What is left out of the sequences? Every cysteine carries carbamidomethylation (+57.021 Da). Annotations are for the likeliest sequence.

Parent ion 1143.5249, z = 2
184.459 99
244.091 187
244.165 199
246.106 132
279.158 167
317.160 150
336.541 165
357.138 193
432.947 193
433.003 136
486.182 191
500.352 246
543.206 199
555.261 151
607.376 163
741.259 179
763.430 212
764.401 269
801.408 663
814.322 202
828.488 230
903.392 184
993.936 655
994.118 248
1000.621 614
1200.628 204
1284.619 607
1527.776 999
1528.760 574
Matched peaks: 244.17 [y2]; 357.14 [b3]; 486.18 [b4]; 500.35 [y4]; 543.21 [b5]; 741.26 [b7-H2O]; 764.40 [y13++]; 828.49 [y7]; 1200.63 [y10]; 1527.78 [y13]
Interpretation: [+42.0106]-ADQEGSEPMVEQDNVDKKPK - probable
Modifications: acetylation on the N-terminus | Monoisotopic mass: 2285.0482 Da | Error: -5.6 ppm | Protein: Amino acid transporter (MEDL_66542, A0A8S3VD63) | Organism: Mytilus edulis | Measured neutral mass: 2285.035 Da | Residues the ladder does not order: A1-Q3, S6-E7, P8-V10, E11-D13, N14-D16, P19-K20

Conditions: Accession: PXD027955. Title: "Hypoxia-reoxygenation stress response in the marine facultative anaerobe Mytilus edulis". The origin of the sample is Mytilus edulis. Conditions of this sample: material: digestive gland mitochondria; extract: phosphoprotein enrichment; treatment: normoxic control. The enzyme used for digestion was trypsin. Spectra were acquired on Q Exactive.